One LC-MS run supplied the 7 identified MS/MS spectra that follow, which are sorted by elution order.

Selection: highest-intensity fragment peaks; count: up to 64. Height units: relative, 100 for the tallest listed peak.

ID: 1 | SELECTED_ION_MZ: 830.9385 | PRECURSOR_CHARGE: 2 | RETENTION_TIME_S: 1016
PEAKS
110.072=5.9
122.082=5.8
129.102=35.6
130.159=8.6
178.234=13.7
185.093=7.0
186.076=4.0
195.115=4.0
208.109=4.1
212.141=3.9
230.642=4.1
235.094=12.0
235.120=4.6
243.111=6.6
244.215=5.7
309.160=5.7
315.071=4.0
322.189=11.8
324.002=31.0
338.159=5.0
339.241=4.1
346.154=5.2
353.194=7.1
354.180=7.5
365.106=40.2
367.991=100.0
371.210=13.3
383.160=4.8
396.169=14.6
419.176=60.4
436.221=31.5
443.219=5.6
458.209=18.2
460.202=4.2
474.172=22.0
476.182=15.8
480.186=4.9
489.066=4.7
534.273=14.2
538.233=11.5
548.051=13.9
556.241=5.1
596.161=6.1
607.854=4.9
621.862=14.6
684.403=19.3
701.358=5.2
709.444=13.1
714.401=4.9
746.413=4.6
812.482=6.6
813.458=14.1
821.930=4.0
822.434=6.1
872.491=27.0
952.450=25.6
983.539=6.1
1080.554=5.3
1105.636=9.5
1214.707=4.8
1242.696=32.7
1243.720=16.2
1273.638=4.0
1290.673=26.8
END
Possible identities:
- KNQPIKPVAEHPSTD - high, 90%
Theoretical neutral mass: 1659.8580 Da; Backbone bonds with an ion: 6 of 14; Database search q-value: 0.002; Protein: Uncharacterized protein LOC103524647 isoform X1 (LOC103524647, A0A1S3DUM4); Neutral mass: 1659.862 Da; Residues the ladder does not order: K1-Q3, P4-I5, P7-E10, P12-S13, T14-D15
Fragment assignments: y2+ +TD = 235.09, y4+ +PS = 419.18, y5+ +H = 556.24, y9+ = 952.45, y10+ +K = 1080.55, y12+ +PI = 1290.67, b3+ +KNQ = 371.21, b6+ +PIK = 709.44, b10+ = 1105.64, b11+ +H = 1242.70, b11++ = 621.86, y5-H2O+ = 538.23, y12-NH3+ = 1273.64, y13-NH3++ = 701.36, b3-H2O+ = 353.19, b3-NH3+ = 354.18, a11+ = 1214.71, prec-H2O++ = 821.93, prec-NH3++ = 822.43, int(PIK) = 339.24, int(PVAEH) = 534.27, imm(H) = 110.07

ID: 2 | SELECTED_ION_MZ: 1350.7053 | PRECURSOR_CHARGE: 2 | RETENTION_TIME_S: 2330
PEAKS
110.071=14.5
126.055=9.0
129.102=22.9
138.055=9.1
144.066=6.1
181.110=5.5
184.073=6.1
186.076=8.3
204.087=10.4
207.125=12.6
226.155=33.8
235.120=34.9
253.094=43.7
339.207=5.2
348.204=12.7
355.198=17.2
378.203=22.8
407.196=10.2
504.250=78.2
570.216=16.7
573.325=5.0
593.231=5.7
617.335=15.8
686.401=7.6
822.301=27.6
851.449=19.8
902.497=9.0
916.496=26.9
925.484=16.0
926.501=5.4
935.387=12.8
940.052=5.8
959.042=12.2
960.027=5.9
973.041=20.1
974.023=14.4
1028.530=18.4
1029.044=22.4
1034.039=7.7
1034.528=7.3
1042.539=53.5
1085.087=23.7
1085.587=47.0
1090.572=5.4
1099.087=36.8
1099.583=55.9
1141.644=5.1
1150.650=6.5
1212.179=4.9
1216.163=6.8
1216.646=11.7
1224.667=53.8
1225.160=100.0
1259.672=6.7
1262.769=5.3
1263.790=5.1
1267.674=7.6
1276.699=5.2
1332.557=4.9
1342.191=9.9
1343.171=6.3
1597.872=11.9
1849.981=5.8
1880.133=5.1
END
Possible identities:
- HDPNENDLPIRPIPIQPHIPKEM - high, 90%
Theoretical neutral mass: 2699.3854 Da; Backbone bonds with an ion: 9 of 22; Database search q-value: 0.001; Protein: Uncharacterized protein LOC103510411 isoform X1 (LOC103510411, A0A1S4ED84); Neutral mass: 2699.396 Da; Residues the ladder does not order: H1-D2, P3-E5, N6-D7, P9-Q16, K21-M23
Fragment assignments: y3+ +KEM = 407.20, y4+ +P = 504.25, y5+ +I = 617.34, y7+ +PH = 851.45, y16++ = 940.05, y21++ = 1224.67, b2+ +HD = 253.09, b5+ +PNE = 593.23, b7+ +ND = 822.30, b8+ +L = 935.39, b16+ = 1849.98, b16++ = 925.48, b17++ +P = 974.02, b18++ +H = 1042.54, b19++ +I = 1099.09, y21-NH3++ = 1216.16, b18-NH3++ = 1034.04, b19-NH3++ = 1090.57, b22-NH3++ = 1267.67, prec-NH3++ = 1342.19, int(PHI) = 348.20, int(PKE) = 355.20, int(PNEND) = 570.22, int(PIQPHI) = 686.40, imm(H) = 110.07, b19++ iso1 = 1099.58, y21++ iso1 = 1225.16

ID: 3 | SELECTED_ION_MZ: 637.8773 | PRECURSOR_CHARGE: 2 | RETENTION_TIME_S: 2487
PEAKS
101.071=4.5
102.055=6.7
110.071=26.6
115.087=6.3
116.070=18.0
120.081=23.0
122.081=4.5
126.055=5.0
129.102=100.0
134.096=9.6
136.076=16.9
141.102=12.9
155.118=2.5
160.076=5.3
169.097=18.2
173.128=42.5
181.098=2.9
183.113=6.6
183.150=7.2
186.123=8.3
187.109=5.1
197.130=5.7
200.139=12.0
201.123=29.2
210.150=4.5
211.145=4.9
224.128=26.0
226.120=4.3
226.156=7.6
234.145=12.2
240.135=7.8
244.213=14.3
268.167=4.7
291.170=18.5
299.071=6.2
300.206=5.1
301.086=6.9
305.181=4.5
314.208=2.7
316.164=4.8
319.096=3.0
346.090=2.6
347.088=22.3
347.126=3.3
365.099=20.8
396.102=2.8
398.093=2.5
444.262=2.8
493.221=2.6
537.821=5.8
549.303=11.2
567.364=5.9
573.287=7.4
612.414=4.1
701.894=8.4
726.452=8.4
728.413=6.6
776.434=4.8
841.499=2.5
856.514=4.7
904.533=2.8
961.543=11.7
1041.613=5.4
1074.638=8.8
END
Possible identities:
- SLLGKLNPFAKS - very high, 99%
Theoretical neutral mass: 1273.7394 Da; Backbone bonds with an ion: 8 of 11; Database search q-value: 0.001; Protein: 39S ribosomal protein L28, mitochondrial (LOC103524351, A0A1S3DU95); Neutral mass: 1273.740 Da; Residues the ladder does not order: S1-L2, P8-F9, K11-S12
Fragment assignments: y2+ +KS = 234.15, y3+ +A = 305.18, y5+ +PF = 549.30, y7+ +LN = 776.43, y8+ +K = 904.53, y9+ +G = 961.54, y10+ +L = 1074.64, y10++ = 537.82, b2+ +SL = 201.12, b3+ +L = 314.21, b6+ +GKL = 612.41, b7+ +N = 726.45, b10+ +PFA = 1041.61, b2-H2O+ = 183.11, a2+ = 173.13, int(PFA) = 316.16, int(PFAK) = 444.26, imm(F) = 120.08

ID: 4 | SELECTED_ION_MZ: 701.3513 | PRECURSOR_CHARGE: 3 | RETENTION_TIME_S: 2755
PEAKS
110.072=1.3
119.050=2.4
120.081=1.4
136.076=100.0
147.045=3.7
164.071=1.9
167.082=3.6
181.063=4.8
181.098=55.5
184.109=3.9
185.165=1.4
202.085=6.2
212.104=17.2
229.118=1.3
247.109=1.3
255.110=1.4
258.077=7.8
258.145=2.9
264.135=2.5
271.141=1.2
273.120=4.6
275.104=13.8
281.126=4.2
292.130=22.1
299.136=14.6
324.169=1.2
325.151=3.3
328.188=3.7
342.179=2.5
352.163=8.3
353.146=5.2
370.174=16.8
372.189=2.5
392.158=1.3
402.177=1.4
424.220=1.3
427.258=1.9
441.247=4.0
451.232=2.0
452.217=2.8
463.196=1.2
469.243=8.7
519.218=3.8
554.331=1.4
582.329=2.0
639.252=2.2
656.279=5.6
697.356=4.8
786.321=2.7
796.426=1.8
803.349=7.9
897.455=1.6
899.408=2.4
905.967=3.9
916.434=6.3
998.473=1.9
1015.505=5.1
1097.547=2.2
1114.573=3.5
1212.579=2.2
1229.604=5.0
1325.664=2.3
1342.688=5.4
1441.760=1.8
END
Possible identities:
- YQPNSAVLDVVIFHRDDN - very high, 99%
Theoretical neutral mass: 2101.0229 Da; Backbone bonds with an ion: 10 of 17; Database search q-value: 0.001; Protein: Allergen Cr-PI (LOC103514781, A0A1S4EI64); Neutral mass: 2101.032 Da; Residues the ladder does not order: Y1-Q2, P3-A6, R15-N18
Fragment assignments: y4+ = 519.22, y5+ +H = 656.28, y6+ +F = 803.35, y6++ = 402.18, y7+ +I = 916.43, y8+ +V = 1015.51, y9+ +V = 1114.57, y10+ +D = 1229.60, y11+ +L = 1342.69, y12+ +V = 1441.76, y16++ = 905.97, b2+ +YQ = 292.13, y5-NH3+ = 639.25, y6-NH3+ = 786.32, y7-NH3+ = 899.41, y8-NH3+ = 998.47, y9-NH3+ = 1097.55, y10-NH3+ = 1212.58, y11-NH3+ = 1325.66, y16-NH3++ = 897.46, b2-NH3+ = 275.10, a2+ = 264.14, int(PN-CO) = 184.11, int(NS) = 202.09, int(PN) = 212.10, int(NSA-H2O) = 255.11, int(SAV) = 258.15, int(NSA) = 273.12, int(PNS-H2O) = 281.13, int(PNS) = 299.14, int(VLD) = 328.19, int(PNSA) = 370.17, int(NSAV) = 372.19, int(VLDV) = 427.26, int(PNSAV) = 469.24, int(PNSAVL) = 582.33, imm(H) = 110.07, imm(F) = 120.08, imm(Y) = 136.08

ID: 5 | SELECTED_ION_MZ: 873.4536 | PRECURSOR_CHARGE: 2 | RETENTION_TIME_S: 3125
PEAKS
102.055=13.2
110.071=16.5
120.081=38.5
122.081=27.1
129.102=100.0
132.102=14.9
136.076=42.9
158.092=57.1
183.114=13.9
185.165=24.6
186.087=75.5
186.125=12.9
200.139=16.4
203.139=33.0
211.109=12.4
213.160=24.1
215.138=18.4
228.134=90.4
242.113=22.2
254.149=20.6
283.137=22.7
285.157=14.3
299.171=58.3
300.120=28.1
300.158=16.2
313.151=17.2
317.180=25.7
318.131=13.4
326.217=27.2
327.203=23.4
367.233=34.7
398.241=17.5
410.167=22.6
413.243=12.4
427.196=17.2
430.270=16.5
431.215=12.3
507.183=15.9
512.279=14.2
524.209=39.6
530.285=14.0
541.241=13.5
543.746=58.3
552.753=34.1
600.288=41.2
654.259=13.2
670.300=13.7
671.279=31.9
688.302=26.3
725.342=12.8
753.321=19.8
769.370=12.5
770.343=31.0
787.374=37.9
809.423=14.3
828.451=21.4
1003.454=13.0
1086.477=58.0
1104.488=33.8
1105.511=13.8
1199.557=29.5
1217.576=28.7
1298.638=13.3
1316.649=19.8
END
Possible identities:
- SGPANNFVSETLVLNAL - very high, 99%
Theoretical neutral mass: 1744.8996 Da; Backbone bonds with an ion: 13 of 16; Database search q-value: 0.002; Protein: Keratin-associated protein 5-4-like (LOC113470498, A0A3Q0J8M7); Neutral mass: 1744.893 Da; Residues the ladder does not order: S1-P3, S9-E10
Fragment assignments: y1+ +L = 132.10, y2+ +A = 203.14, y3+ +N = 317.18, y4+ +L = 430.27, b3+ +SGP = 242.11, b4+ +A = 313.15, b5+ +N = 427.20, b6+ +N = 541.24, b7+ +F = 688.30, b8+ +V = 787.37, b10+ +SE = 1003.45, b11+ +T = 1104.49, b12+ +L = 1217.58, b13+ +V = 1316.65, y3-H2O+ = 299.17, y3-NH3+ = 300.16, y4-NH3+ = 413.24, b5-NH3+ = 410.17, b6-NH3+ = 524.21, b7-H2O+ = 670.30, b7-NH3+ = 671.28, b8-H2O+ = 769.37, b8-NH3+ = 770.34, b11-H2O+ = 1086.48, b12-H2O+ = 1199.56, b13-H2O+ = 1298.64, a4+ = 285.16, int(SET-H2O) = 300.12, int(SET) = 318.13, int(VLN) = 327.20, int(VLNA) = 398.24, int(SETL) = 431.22, imm(E) = 102.06, imm(F) = 120.08

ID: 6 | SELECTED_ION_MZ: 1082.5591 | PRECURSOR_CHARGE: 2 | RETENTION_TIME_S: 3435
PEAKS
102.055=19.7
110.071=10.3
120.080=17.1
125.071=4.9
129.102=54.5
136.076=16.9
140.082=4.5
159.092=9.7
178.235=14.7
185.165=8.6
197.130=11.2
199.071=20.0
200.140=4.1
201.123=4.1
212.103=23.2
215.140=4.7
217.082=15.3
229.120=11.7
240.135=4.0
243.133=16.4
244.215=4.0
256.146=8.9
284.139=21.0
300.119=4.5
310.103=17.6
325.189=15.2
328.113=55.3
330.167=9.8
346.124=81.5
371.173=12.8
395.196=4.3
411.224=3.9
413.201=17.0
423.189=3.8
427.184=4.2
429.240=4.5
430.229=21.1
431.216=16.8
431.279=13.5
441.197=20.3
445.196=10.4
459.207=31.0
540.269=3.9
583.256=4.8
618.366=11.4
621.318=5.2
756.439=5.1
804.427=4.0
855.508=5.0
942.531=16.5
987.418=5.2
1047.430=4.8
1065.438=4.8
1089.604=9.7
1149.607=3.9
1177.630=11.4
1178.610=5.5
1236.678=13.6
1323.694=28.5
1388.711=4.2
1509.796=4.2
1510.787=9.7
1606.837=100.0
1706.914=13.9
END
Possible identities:
- ESEIVPWSFFSVRGLPNLS - very high, 99%
Theoretical neutral mass: 2163.1001 Da; Backbone bonds with an ion: 12 of 18; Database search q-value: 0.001; Neutral mass: 2163.104 Da; Residues the ladder does not order: E1-S2, R13-L15, P16-S19
Fragment assignments: y4+ = 430.23, y7+ +RGL = 756.44, y8+ +V = 855.51, y9+ +S = 942.53, y10+ +F = 1089.60, y11+ +F = 1236.68, y12+ +S = 1323.69, y13+ +W = 1509.80, y14+ +P = 1606.84, b2+ +ES = 217.08, b3+ +E = 346.12, b4+ +I = 459.21, y2-H2O+ = 201.12, y4-NH3+ = 413.20, b2-H2O+ = 199.07, b3-H2O+ = 328.11, b4-H2O+ = 441.20, b5-H2O+ = 540.27, a1+ = 102.06, a4+ = 431.22, int(VP) = 197.13, int(PN) = 212.10, int(EI-CO) = 215.14, int(EI) = 243.13, int(PW-CO) = 256.15, int(PW) = 284.14, int(LPN) = 325.19, int(SEI) = 330.17, int(PWS) = 371.17, imm(F) = 120.08, imm(W) = 159.09

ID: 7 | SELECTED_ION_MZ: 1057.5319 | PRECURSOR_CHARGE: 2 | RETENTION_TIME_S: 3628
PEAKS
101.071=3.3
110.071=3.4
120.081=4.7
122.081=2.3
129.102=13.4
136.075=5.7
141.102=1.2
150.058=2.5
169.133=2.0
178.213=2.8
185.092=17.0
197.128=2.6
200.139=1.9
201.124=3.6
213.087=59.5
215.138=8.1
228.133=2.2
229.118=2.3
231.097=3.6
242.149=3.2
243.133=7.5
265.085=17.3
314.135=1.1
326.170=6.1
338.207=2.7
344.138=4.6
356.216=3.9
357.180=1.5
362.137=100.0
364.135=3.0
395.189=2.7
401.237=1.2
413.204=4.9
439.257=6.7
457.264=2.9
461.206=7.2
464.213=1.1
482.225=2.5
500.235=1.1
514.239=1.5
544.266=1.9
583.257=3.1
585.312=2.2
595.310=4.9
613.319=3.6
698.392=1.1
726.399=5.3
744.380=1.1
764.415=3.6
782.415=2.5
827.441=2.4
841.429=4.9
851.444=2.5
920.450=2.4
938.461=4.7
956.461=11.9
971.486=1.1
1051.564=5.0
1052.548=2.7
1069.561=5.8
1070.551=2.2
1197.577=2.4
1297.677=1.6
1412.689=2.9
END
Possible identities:
- ELLTPDLSSLLDDIQVPDM - very high, 99%
Theoretical neutral mass: 2113.0501 Da; Backbone bonds with an ion: 9 of 18; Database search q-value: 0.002; Neutral mass: 2113.049 Da; Residues the ladder does not order: E1-L2, P5-L10, L11-D12, D13-Q15
Fragment assignments: y1+ +M = 150.06, y2+ +D = 265.09, y3+ +P = 362.14, y4+ +V = 461.21, b2+ +EL = 243.13, b3+ +L = 356.22, b4+ +T = 457.26, b10+ = 1069.56, b12+ +LD = 1297.68, b3-H2O+ = 338.21, b4-H2O+ = 439.26, b7-H2O+ = 764.42, b8-H2O+ = 851.44, b10-H2O+ = 1051.56, a2+ = 215.14, int(VP-CO) = 169.13, int(PD-CO) = 185.09, int(VP) = 197.13, int(QV-CO) = 200.14, int(LS) = 201.12, int(PD) = 213.09, int(QV) = 228.13, int(DL) = 229.12, int(IQ) = 242.15, int(TPD) = 314.14, int(PDL) = 326.17, int(LSSL) = 401.24, int(PDLS) = 413.20, int(PDLSS) = 500.24, int(PDLSSL) = 613.32, imm(Q) = 101.07

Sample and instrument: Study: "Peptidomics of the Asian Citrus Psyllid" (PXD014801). Organism(s): Diaphorina citri. Digestion: none; peptides measured without protease treatment. Measured on Orbitrap Fusion Lumos.